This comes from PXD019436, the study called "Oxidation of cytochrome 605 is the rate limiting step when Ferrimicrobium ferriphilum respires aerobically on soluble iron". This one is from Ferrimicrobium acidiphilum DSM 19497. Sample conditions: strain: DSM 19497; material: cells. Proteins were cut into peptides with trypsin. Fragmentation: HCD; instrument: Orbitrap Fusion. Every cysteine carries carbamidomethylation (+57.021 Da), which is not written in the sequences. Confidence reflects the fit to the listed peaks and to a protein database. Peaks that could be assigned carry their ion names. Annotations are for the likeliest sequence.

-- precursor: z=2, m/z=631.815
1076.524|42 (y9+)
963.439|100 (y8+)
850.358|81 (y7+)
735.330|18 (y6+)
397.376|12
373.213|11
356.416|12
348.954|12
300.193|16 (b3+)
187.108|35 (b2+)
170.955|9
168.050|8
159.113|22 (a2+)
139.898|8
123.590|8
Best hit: SVILDDSQETR
Estimated confidence: fairly high, 90%
Mods: none; Intensity explained: 80%; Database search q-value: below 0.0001; Source protein: Phosphoenolpyruvate carboxykinase [GTP] (pckG, A0A0D8FW99); Position in protein: 24-34; Protein's organism: Ferrimicrobium acidiphilum; Neutral mass: 1261.615 Da; Order not shown by the fragments: S1-V2, D6-R11